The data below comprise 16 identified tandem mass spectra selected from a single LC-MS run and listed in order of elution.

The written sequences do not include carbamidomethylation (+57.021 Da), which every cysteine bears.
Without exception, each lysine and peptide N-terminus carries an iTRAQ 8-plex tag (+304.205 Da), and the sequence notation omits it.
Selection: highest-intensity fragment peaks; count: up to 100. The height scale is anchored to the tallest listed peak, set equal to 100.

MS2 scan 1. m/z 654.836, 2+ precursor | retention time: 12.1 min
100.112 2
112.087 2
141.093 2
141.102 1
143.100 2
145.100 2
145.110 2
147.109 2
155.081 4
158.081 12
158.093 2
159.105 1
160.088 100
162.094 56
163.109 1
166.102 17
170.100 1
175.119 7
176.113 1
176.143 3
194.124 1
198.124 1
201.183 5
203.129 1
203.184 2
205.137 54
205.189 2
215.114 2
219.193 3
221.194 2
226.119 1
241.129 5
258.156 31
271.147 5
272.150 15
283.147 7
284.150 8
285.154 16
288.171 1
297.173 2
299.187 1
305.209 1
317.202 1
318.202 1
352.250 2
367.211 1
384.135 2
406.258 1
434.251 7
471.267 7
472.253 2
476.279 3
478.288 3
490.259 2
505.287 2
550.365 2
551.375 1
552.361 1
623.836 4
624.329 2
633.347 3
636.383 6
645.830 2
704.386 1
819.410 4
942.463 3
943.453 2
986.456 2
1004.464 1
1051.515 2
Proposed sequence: EAQADVDTR [0.90]
Bonds covered: 6 of 8 | Protein: Pyruvate-flavodoxin oxidoreductase (MAE_38140, B0JPR2)
Peak annotations: imm(R-NH3) 112.087; y1-NH3 158.093; y1 175.119; y2-H2O 258.156; whole tag 305.209; a1 406.258; b1 434.251; y4-H2O 472.253; y4 490.259; b2 505.287; b3 633.347; p-H2O++ 645.830; b4 704.386; b5 819.410

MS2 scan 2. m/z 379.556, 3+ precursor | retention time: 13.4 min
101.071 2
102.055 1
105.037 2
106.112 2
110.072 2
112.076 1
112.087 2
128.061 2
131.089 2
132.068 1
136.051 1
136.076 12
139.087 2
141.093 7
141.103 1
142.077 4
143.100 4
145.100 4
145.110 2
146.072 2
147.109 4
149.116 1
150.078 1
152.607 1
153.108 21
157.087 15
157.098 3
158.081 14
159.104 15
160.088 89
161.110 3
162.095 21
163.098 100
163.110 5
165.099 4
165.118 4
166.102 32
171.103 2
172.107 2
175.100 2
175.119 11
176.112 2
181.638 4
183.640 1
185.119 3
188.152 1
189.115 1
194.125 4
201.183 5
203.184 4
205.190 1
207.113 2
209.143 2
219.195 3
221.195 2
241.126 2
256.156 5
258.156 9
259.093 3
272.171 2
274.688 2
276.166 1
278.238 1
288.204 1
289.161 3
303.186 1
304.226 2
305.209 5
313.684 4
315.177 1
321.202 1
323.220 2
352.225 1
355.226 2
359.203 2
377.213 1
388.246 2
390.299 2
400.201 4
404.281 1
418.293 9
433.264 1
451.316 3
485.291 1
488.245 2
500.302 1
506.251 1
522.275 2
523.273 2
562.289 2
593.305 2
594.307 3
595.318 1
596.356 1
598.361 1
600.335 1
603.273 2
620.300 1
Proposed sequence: IVNETTR [0.90]
Bonds covered: 6 of 6 | Protein: Cell shape-determining protein MreB (mreB, B0JQ05)
Peak annotations: imm(E) 102.055; imm(R-NH3) 112.087; y1 175.119; y2-H2O 258.156; y2 276.166; whole tag 305.209; y3-H2O 359.203; y3 377.213; a1 390.299; b1 418.293; y4-H2O 488.245; y4 506.251; y5-NH3 603.273; y5 620.300

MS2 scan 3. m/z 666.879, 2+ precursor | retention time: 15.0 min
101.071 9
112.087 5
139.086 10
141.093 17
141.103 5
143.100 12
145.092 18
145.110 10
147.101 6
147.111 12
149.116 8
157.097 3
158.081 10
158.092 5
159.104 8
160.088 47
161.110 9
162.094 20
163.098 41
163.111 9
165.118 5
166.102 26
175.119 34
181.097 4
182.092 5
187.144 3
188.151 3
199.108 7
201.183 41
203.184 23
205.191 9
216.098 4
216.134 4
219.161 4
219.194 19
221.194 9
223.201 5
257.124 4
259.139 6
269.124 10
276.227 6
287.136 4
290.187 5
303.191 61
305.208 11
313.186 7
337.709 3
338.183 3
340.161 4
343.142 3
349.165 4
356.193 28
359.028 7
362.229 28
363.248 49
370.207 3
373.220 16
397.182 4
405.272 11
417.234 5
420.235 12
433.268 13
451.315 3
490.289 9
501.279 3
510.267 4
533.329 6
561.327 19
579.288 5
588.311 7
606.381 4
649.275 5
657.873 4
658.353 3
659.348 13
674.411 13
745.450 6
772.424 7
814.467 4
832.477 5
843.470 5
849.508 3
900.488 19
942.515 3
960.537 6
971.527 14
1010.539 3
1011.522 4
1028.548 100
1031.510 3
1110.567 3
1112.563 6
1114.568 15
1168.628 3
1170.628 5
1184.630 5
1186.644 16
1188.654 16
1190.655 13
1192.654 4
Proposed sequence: GAGAIASQPTR [0.99]
Bonds covered: 9 of 10 | Protein: Fructokinase (MAE_08890, B0JQQ2)
Peak annotations: imm(Q) 101.071; imm(R-NH3) 112.087; y1-NH3 158.092; y1 175.119; y2-NH3 259.139; internal-ASQ-H2O 269.124; internal-ASQ 287.136; internal-AGAI 313.186; y3-NH3 356.193; b1 362.229; y3 373.220; a2 405.272; b2 433.268; b3 490.289; y4 501.279; b4 561.327; y5 588.311; p-H2O++ 657.873; y6 659.348; b5 674.411; b6 745.450; y7 772.424; b7-H2O 814.467; b7 832.477; y8 843.470; y9 900.488; b8-H2O 942.515; b8 960.537; y10 971.527

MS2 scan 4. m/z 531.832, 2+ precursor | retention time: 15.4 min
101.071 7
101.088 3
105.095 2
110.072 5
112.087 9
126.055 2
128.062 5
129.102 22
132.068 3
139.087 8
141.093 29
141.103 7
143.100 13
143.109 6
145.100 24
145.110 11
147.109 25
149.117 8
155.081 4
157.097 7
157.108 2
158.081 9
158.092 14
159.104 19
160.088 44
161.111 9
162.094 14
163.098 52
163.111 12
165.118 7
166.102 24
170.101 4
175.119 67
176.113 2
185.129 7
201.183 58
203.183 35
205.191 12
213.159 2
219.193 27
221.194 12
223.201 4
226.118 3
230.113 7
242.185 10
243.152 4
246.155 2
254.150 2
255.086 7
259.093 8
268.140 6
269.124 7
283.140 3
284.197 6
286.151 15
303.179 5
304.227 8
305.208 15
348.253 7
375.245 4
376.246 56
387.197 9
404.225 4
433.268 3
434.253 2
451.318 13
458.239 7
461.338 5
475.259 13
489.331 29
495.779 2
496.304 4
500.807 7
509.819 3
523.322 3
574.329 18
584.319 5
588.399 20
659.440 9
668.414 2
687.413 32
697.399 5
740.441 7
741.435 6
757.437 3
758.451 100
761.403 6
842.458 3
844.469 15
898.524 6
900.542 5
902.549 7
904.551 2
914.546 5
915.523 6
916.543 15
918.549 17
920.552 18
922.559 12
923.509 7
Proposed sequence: AIVATQR [0.99]
Bonds covered: 6 of 6 | Protein: Sulfite reductase [ferredoxin] (sir, B0JW71)
Peak annotations: imm(Q) 101.071; imm(R-NH3) 112.087; y1-H2O 157.108; y1-NH3 158.092; y1 175.119; internal-IVA 284.197; y2-NH3 286.151; y2 303.179; a1 348.253; b1 376.246; y3-NH3 387.197; y3 404.225; y4-NH3 458.239; a2 461.338; y4 475.259; b2 489.331; p-NH3++ 523.322; y5 574.329; b3 588.399; b4 659.440; y6 687.413

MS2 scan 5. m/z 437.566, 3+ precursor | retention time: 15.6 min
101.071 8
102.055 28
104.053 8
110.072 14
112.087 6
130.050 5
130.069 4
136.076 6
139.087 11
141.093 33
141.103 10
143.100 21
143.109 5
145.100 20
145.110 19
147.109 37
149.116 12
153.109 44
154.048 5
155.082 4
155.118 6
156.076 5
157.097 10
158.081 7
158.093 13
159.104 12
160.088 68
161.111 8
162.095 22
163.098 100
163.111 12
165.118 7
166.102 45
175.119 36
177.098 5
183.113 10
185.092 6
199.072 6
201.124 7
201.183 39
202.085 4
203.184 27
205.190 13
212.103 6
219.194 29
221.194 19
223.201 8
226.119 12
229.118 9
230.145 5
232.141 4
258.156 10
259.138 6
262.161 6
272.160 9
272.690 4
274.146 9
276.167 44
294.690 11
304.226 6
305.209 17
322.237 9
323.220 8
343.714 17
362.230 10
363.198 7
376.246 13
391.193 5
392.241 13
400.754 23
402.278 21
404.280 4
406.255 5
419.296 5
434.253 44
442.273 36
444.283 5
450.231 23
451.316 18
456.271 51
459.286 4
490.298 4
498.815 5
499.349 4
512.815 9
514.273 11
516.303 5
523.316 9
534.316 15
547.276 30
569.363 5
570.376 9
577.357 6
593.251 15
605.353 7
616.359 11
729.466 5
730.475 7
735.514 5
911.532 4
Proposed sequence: ATGAISDDTR [0.90]
Bonds covered: 7 of 9 | Protein: Phosphoglycerate kinase (pgk, B0JT86)
Peak annotations: imm(R-NH3) 112.087; y1-NH3 158.093; y1 175.119; y2-H2O 258.156; y2-NH3 259.138; y2 276.167; b1 376.246; y3 391.193; b2-H2O 459.286; b3-H2O 516.303; b3 534.316; a4 577.357; y5 593.251; b4 605.353

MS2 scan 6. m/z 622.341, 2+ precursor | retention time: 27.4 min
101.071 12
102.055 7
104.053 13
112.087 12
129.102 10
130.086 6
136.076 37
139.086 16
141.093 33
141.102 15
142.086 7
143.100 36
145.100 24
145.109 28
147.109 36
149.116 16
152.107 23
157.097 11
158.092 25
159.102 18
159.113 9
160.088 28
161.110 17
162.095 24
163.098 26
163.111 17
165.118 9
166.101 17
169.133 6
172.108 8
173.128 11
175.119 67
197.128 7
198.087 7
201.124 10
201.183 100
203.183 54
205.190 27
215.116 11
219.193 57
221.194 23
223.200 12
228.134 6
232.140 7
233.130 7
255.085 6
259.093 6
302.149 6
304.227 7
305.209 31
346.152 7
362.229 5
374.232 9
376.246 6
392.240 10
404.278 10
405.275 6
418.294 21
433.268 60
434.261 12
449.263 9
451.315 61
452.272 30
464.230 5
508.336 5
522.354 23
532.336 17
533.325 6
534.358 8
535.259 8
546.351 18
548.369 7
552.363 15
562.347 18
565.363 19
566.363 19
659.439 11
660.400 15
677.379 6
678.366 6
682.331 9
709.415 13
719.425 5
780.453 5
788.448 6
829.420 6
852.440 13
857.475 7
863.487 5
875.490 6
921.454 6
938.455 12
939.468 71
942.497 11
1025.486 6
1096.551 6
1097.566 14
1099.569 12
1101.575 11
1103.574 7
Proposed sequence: SGLFATMGR [0.90]
Bonds covered: 7 of 8 | Protein: DUF1995 domain-containing protein (MAE_50780, B0JX13)
Peak annotations: imm(M) 104.053; imm(R-NH3) 112.087; y1-NH3 158.092; y1 175.119; y2-NH3 215.116; y2 232.140; whole tag 305.209; y3-NH3 346.152; b1 392.240; b2 449.263; y4 464.230; a3 534.358; y5 535.259; b3 562.347; y6 682.331; b4 709.415; b5 780.453; y8 852.440; b6-H2O 863.487

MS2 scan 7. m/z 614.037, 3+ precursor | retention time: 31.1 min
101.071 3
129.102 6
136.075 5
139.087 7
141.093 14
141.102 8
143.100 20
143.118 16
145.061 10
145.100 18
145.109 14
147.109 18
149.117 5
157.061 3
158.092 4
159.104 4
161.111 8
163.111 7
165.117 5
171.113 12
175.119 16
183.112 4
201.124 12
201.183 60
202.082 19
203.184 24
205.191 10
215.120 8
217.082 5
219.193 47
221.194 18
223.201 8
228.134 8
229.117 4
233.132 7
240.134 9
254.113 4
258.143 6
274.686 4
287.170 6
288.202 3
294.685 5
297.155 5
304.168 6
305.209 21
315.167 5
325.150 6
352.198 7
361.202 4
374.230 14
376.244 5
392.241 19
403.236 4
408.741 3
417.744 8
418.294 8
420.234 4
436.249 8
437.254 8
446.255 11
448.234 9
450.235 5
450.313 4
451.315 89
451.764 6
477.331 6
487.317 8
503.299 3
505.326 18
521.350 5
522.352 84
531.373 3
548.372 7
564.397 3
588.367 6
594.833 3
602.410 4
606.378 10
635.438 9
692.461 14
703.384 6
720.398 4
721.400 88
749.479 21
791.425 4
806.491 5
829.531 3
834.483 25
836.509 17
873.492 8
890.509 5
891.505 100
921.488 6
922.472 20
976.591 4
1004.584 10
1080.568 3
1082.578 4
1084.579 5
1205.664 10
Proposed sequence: SLTDLGLSGGLAK [0.99]
Bonds covered: 12 of 12 | Protein: NAD(P)H-quinone oxidoreductase subunit 1 (ndhA, B0JHQ5)
Peak annotations: internal-LG-CO 143.118; internal-SG 145.061; internal-LG 171.113; internal-LS-H2O 183.112; internal-LS 201.124; internal-SGG 202.082; internal-TD 217.082; internal-GGL 228.134; internal-DL 229.117; internal-GLS-H2O 240.134; internal-GLS 258.143; whole tag 305.209; internal-GLSG 315.167; b1 392.241; y1 451.315; a2 477.331; b2-H2O 487.317; b2 505.326; y2 522.352; b3-H2O 588.367; b3 606.378; y3 635.438; y4 692.461; b4-H2O 703.384; b4 721.400; y5 749.479; a5 806.491; b5 834.483; y6 836.509; b6-H2O 873.492; b6 891.505; a7 976.591; b7 1004.584; b10 1205.664

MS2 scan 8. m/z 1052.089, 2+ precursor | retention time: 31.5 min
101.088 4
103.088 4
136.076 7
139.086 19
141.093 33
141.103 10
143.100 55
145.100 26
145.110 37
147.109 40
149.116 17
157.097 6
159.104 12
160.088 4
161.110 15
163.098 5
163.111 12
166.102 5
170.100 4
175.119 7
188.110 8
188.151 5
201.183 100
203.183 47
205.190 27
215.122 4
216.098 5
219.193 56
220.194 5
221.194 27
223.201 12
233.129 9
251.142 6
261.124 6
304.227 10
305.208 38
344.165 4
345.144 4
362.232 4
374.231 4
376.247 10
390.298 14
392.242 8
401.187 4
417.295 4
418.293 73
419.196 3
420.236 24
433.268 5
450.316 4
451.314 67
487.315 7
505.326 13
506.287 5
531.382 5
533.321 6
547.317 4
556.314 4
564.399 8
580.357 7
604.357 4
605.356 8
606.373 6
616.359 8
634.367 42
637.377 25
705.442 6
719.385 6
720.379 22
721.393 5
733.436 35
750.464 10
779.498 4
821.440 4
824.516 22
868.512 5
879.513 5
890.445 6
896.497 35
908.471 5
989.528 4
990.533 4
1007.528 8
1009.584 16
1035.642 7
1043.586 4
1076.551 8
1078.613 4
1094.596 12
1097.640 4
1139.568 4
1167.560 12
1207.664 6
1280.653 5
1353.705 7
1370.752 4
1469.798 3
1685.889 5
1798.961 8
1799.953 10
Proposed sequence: ISEVYISQEIGEK [0.99]
Bonds covered: 11 of 12 | Protein: PxcA protein (pxcA, B0JNK4)
Peak annotations: imm(Y) 136.076; whole tag 305.208; a1 390.298; b1 418.293; y1 451.314; b2-H2O 487.315; b2 505.326; y2 580.357; a3 606.373; b3-H2O 616.359; b3 634.367; y3 637.377; a4 705.442; b4 733.436; y4 750.464; y5 879.513; b5 896.497; y6-NH3 990.533; b6 1009.584; p-NH3++ 1043.586; b7-H2O 1078.613; y7 1094.596; y8 1207.664; b9 1353.705; y9 1370.752; y10 1469.798; y12 1685.889

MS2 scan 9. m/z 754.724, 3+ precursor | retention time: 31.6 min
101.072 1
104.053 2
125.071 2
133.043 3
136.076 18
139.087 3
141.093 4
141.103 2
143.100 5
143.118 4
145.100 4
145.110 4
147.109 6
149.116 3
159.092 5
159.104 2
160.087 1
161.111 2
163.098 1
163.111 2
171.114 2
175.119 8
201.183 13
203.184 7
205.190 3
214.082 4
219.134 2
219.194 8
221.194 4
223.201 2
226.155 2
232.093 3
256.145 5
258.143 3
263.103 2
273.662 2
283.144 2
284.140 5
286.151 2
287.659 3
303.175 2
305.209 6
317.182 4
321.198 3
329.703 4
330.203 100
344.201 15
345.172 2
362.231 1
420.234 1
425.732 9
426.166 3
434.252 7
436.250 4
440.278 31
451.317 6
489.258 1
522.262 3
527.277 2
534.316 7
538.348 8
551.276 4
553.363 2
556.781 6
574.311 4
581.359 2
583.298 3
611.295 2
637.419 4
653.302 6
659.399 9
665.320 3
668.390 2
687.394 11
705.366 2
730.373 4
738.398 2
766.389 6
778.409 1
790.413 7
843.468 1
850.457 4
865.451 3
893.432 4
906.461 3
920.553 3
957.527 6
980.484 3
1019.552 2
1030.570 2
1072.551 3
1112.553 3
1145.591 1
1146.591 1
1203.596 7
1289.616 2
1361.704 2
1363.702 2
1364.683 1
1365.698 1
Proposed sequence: GCMIVDTTCPWVSK [0.90]
Bonds covered: 10 of 13 | Protein: 4-hydroxy-3-methylbut-2-enyl diphosphate reductase (ispH, B0JVA7)
Peak annotations: imm(M) 104.053; imm(C(cam)) 133.043; imm(W) 159.092; b1 362.231; y1 451.317; b2 522.262; y2 538.348; y3 637.419; b3 653.302; b4 766.389; b5 865.451; y5 920.553; b6 980.484
Another precursor seems to contribute: MDNLQLWQR, 2+, precursor 754.40. Ions: y1 175.119; y2 303.175; y3 489.258; b2 551.276; b3 665.320; b4 778.409; b5 906.461; y7 957.527; b6 1019.552; y8 1072.551

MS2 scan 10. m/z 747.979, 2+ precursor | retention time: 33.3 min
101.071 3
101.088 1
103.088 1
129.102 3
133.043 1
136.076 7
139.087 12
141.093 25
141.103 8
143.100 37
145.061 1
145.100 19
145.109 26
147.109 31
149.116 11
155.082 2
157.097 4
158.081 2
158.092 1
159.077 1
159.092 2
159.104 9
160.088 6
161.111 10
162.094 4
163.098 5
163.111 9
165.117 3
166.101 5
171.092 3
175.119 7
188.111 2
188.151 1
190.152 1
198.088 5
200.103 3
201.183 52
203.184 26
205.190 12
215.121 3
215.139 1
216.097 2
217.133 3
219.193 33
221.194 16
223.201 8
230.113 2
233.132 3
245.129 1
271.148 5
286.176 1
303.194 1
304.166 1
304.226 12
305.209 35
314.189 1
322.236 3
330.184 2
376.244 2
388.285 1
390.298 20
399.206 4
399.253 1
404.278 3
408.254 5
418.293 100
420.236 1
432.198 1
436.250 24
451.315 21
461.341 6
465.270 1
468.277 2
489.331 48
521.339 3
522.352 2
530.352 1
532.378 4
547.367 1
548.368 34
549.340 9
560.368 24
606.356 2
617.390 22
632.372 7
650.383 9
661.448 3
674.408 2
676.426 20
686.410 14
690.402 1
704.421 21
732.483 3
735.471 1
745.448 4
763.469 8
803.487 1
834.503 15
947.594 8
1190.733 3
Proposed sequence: MLTIALPK [0.99]
Bonds covered: 7 of 7 | Protein: ATP phosphoribosyltransferase (hisG, B0JK88)
Peak annotations: whole tag 305.209; a1 408.254; b1 436.250; y1 451.315; a2 521.339; y7++ 530.352; y2 548.368; b2 549.340; b3-H2O 632.372; b3 650.383; y3 661.448; y4 732.483; a4 735.471; b4-H2O 745.448; b4 763.469; b5 834.503; b6 947.594

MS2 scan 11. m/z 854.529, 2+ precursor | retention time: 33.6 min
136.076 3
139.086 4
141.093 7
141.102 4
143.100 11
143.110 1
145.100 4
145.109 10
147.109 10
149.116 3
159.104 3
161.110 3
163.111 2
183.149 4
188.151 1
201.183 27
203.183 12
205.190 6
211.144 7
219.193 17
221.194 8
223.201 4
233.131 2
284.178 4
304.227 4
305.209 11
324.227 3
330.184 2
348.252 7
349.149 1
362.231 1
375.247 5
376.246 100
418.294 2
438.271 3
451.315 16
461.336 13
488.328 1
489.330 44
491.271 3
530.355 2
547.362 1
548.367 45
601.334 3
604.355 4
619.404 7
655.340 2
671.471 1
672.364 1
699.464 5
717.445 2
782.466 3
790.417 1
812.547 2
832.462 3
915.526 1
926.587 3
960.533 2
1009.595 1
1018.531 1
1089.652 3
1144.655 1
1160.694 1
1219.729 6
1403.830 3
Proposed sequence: AIPLLNYAPK [0.99]
Bonds covered: 8 of 9 | Protein: Phycobilisome rod-core linker polypeptide (cpcG, B0JVR3)
Peak annotations: imm(Y) 136.076; internal-IP-CO 183.149; internal-IP 211.144; whole tag 305.209; internal-IPL 324.227; a1 348.252; internal-NYA 349.149; b1 376.246; internal-PLLN 438.271; y1 451.315; a2 461.336; b2 489.330; y2-H2O 530.355; y2 548.367; internal-PLLNY 601.334; y3 619.404; a4 671.471; internal-PLLNYA 672.364; b4 699.464; y4 782.466; b5 812.547; b6 926.587; y6 1009.595; b7 1089.652; b8 1160.694; y8 1219.729

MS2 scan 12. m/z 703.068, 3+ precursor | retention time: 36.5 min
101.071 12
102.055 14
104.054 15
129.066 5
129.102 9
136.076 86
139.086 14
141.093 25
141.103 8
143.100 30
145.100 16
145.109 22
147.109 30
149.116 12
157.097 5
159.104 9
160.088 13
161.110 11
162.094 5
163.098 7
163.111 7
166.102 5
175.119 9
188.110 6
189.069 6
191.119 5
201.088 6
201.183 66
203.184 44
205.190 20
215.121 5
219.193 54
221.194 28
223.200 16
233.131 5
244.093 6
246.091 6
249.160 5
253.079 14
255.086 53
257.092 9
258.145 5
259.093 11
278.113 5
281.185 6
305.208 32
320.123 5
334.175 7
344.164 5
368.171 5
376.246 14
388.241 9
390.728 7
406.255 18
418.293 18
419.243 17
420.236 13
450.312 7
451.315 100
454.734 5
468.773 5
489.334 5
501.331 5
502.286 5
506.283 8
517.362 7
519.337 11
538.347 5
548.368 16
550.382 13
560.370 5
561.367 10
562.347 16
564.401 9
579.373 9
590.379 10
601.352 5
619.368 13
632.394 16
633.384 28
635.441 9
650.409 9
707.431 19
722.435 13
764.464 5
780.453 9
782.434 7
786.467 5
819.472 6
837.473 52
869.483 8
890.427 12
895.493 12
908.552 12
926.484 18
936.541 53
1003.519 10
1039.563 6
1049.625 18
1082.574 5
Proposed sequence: TINFGVIYGMGAQK [0.90]
Bonds covered: 12 of 13 | Protein: DNA polymerase I (polA, B0JWF3)
Peak annotations: imm(Q) 101.071; imm(M) 104.054; imm(Y) 136.076; internal-GMG 246.091; whole tag 305.208; internal-IYG 334.175; b1 406.255; y1 451.315; b2-H2O 501.331; b2 519.337; y2-H2O 561.367; y2-NH3 562.347; y2 579.373; b3 633.384; y3 650.409; y4 707.431; b4 780.453; b5 837.473; y6 895.493; b6 936.541; b7 1049.625

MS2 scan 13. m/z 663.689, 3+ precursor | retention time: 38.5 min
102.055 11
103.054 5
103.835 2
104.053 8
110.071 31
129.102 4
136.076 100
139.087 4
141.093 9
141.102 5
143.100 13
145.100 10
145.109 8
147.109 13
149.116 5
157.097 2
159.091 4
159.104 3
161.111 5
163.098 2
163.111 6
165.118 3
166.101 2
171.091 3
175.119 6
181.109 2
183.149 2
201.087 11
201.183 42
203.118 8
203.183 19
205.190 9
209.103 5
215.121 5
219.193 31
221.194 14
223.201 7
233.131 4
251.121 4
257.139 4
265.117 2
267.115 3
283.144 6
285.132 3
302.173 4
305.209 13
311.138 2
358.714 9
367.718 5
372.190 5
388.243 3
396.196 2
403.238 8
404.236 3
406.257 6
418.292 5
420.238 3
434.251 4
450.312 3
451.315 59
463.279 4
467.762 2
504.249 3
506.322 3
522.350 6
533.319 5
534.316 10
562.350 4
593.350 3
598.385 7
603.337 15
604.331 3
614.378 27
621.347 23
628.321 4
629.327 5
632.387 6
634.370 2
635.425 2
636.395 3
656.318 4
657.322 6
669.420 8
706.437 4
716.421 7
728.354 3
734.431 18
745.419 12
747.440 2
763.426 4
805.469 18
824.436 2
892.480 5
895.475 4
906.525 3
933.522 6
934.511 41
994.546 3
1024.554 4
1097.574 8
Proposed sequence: GCLVAQPYDTEK [0.85] or another sequence or form [0.15]
Bonds covered: 4 of 11 | Protein: Glycine--tRNA ligase alpha subunit (glyQ, B0JSD7)
Peak annotations: imm(E) 102.055; imm(Y) 136.076; y1 451.315; b2-H2O 504.249; y2-H2O 562.350; y8++ 628.321; b4-H2O 716.421; b4 734.431; b5 805.469; b6 933.522

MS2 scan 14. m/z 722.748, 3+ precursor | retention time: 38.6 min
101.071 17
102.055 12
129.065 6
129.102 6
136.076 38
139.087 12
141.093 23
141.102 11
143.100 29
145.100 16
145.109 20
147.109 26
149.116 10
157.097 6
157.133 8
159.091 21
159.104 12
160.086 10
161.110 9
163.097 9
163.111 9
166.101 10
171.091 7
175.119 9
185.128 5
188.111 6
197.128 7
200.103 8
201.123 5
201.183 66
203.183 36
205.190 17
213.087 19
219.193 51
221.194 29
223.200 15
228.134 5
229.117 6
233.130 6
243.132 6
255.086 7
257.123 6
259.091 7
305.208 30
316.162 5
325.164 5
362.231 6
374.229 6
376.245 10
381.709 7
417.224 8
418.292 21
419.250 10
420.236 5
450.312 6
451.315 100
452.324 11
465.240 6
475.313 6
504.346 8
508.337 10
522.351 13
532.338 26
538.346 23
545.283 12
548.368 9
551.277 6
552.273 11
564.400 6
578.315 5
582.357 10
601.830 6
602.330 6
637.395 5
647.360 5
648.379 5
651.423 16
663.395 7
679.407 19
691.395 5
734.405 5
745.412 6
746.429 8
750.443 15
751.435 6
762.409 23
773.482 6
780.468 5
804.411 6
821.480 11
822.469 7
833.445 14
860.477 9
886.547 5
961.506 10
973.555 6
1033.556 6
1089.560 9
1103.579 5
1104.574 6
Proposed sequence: CSPLAQQIALELSK [0.99]
Bonds covered: 10 of 13
Peak annotations: imm(Q) 101.071; imm(E) 102.055; whole tag 305.208; y1 451.315; b1 465.240; y2 538.346; b2 552.273; y3 651.423; b4 762.409; y4 780.468; b5 833.445; b6 961.506; b7 1089.560

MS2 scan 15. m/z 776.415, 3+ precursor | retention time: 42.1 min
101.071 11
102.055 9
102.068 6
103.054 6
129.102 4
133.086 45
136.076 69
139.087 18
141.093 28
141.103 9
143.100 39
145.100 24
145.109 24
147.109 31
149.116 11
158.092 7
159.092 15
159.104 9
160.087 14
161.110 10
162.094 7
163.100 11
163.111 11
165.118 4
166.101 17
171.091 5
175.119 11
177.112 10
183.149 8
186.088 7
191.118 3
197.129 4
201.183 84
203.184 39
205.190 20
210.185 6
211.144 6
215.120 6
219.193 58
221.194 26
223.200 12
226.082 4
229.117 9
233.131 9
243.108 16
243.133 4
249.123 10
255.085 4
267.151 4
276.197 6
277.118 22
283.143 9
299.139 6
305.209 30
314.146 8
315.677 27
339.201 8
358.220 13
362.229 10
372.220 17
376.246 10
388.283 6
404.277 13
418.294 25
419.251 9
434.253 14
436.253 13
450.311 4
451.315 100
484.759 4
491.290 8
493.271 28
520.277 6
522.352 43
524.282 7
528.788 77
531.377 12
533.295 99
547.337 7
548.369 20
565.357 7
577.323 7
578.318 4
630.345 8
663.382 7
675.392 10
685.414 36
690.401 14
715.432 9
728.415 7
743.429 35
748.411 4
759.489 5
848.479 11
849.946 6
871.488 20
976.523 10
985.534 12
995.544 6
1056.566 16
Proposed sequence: GGNPLQNAFEFYYAK [0.99]
Bonds covered: 13 of 14 | Protein: Radical SAM core domain-containing protein (MAE_11090, B0JSN7)
Peak annotations: imm(Q) 101.071; imm(E) 102.055; imm(Y) 136.076; whole tag 305.209; internal-QNA 314.146; internal-PLQ 339.201; b1 362.229; b2 419.251; y1 451.315; y2 522.352; internal-PLQNA 524.282; b3 533.295; b4 630.345; y3 685.414; a5 715.432; b5 743.429; y4 848.479; b6 871.488; b7 985.534; y5 995.544; b8 1056.566

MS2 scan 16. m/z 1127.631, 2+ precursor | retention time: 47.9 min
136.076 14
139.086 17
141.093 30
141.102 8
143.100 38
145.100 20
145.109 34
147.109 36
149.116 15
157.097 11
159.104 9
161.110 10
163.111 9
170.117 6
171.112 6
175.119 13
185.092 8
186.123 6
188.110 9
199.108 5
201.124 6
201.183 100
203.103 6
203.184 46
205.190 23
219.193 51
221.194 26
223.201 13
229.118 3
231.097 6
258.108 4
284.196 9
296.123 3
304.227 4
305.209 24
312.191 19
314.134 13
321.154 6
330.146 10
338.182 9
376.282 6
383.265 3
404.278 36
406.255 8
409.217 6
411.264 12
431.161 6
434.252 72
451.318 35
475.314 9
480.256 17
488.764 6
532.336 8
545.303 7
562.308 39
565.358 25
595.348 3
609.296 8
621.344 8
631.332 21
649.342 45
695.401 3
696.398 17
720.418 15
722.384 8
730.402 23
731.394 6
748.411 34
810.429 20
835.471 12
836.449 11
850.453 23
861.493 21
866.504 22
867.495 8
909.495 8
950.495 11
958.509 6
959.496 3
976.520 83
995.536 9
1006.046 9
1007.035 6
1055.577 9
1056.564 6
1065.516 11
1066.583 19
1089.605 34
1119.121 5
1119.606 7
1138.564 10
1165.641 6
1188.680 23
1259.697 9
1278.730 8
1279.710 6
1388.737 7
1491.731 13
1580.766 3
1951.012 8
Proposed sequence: EQSVLDLVAEGLMNK [0.99]
Bonds covered: 13 of 14 | Protein: Two component transcriptional regulator (MAE_17560, B0JW98)
Peak annotations: internal-AEG 258.108; internal-LVA 284.196; whole tag 305.209; a1 406.255; b1 434.252; y1 451.318; b2 562.308; y2 565.358; a3 621.344; b3-H2O 631.332; b3 649.342; y3 696.398; a4 720.418; b4-H2O 730.402; b4 748.411; b5 861.493; y5 866.504; b6-H2O 958.509; b6-NH3 959.496; b6 976.520; y6 995.536; y7 1066.583; b7 1089.605; p-NH3++ 1119.121; y8 1165.641; b8 1188.680; b9 1259.697; y9 1278.730; b10 1388.737

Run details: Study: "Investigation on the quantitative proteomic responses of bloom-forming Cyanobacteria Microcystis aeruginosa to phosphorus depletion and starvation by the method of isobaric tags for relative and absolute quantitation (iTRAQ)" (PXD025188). The sample was sourced from Microcystis aeruginosa. The study asks how phosphorus limitation changes the proteome of the bloom-forming cyanobacterium Microcystis aeruginosa FACHB-905 and its microcystin production. Cultures were grown for 7 days at 5.4, 0.054 or 0 mg/L phosphorus, and biological replicates were combined in one 8-plex iTRAQ experiment. The runs are the 15 SCX fractions of that single labelled mixture. Experimental condition: strain: FACHB-905; material: cells; medium: BG-11 with varied phosphorus; time: 7 days; mixed conditions: phosphorus 5.4 mg/L (2 replicates), 0.054 mg/L (3 replicates), 0 mg/L (3 replicates); fraction: SCX fraction 5. Proteolysis: trypsin. The instrument was Q Exactive HF, and the fragmentation method was HCD.